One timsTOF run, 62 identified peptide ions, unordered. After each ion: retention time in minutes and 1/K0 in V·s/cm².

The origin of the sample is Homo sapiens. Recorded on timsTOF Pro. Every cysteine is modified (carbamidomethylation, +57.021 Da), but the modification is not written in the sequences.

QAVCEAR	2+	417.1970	0.4	0.770
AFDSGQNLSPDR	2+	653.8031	33.5	0.927
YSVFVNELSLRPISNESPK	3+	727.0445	69.9	0.875
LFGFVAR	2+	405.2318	55.9	0.775
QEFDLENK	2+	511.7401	33.7	0.840
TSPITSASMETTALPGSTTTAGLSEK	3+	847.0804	63.1	1.097
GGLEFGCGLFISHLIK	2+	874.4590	86.6	1.172
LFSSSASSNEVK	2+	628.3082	29.5	0.927
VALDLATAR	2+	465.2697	43.2	0.797
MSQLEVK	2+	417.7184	25.3	0.802
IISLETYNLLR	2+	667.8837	76.5	0.960
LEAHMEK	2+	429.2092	8.5	0.795
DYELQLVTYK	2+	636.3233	63.9	0.932
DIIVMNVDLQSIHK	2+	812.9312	72.9	1.097
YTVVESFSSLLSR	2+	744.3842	84.0	1.009
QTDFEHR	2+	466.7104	3.8	0.797
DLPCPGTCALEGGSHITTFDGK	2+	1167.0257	61.3	1.356
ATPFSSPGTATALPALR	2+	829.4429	66.3	1.063
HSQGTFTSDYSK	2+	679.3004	19.4	0.949
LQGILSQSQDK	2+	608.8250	34.8	0.907
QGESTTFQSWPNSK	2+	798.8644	42.2	1.016
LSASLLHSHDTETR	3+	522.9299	27.7	0.823
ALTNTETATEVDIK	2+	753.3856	43.1	0.995
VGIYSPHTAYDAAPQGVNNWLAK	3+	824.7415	65.3	0.962
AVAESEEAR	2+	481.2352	8.2	0.808
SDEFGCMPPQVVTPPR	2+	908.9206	61.4	1.109
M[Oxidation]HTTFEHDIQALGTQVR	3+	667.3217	48.4	0.876
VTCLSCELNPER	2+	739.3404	43.7	0.990
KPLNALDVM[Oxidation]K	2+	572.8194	28.3	0.900
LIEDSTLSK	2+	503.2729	31.9	0.844
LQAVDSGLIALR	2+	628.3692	63.8	0.947
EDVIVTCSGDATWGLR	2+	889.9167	65.4	1.088
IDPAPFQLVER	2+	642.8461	65.8	0.957
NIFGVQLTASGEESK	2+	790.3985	61.9	1.027
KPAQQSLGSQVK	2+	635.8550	14.8	0.934
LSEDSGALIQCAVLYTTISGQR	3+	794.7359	85.5	1.029
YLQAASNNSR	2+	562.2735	15.6	0.876
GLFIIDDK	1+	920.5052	61.3	1.219
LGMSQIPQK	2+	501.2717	34.6	0.818
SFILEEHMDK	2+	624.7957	43.1	0.949
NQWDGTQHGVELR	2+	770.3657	35.6	1.022
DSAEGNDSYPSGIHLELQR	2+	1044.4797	54.9	1.170
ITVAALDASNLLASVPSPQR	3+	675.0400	86.8	0.933
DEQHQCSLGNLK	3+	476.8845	26.2	0.761
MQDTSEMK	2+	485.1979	14.2	0.820
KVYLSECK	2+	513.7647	15.5	0.845
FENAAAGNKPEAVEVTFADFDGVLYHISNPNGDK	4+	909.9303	91.3	1.023
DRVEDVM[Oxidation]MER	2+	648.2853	33.0	0.945
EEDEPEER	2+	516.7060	10.0	0.839
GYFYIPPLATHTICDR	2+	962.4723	73.4	1.220
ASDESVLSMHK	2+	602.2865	28.0	0.922
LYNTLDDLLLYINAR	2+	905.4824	102.9	1.132
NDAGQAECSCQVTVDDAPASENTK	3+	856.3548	36.2	0.937
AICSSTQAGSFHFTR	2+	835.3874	39.5	1.109
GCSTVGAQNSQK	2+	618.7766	0.1	0.896
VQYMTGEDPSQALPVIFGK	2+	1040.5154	83.8	1.187
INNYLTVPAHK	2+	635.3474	36.1	0.952
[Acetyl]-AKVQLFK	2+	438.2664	49.6	0.791
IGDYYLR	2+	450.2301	40.0	0.805
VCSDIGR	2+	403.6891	15.2	0.759
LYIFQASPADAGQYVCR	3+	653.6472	70.7	0.922
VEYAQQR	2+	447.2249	11.9	0.797